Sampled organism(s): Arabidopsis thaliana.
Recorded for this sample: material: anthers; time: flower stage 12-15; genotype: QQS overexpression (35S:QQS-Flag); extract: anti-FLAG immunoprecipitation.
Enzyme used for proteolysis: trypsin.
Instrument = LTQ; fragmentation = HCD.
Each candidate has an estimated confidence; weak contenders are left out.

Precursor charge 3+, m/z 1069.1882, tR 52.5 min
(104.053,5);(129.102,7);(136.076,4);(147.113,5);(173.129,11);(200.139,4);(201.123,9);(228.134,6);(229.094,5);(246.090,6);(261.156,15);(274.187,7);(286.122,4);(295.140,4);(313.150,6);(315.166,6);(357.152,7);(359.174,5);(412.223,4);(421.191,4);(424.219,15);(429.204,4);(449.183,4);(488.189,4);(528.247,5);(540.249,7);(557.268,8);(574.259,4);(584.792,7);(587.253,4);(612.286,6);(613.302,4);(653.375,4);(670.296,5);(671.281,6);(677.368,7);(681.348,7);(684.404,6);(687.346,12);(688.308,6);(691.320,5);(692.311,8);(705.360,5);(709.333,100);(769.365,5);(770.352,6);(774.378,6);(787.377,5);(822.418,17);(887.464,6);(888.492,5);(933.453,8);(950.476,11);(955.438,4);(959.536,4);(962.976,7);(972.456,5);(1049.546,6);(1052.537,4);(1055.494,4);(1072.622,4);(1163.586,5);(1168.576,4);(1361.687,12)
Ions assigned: y1 147.113, y2 261.156, y3 424.219, y5 612.286, y6 709.333, y7 822.418, y8 950.476, y9 1049.546, y10 1163.586, y12 1361.687, y12^2+ 681.348, b2 201.123, b3 315.166, b4 429.204, b5 557.268, b6 688.308, b7 787.377, b9 972.456, y1-18 129.102, y6-17 692.311, y8-17 933.453, b6-18 670.296, b6-17 671.281, b7-18 769.365, b7-17 770.352, b9-17 955.438, b10-18 1055.494, b11-18 1168.576, a2 173.129, internal NI-28 200.139, internal NI 228.134, internal NN 229.094, internal MN 246.090, internal PGM 286.122, internal NPT-18 295.140, internal NPT 313.150, internal NNQ 357.152, internal QMV 359.174, internal PGMY 449.183, internal NNQM 488.189, immonium M 104.053, immonium Y 136.076
Potential peptides:
#1 TVNNQMVNATLMNIADNPTNVQLPGMYNK, 99%
Modifications: none
Calculated monoisotopic mass: 3204.5366 Da
Cleavages seen: 17 of 28
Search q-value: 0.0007
Specificity: one end was not made by the enzyme
Order not fixed by the main ion series: T1-V2, N8-A9, T10-N17, P18-T19, G25-M26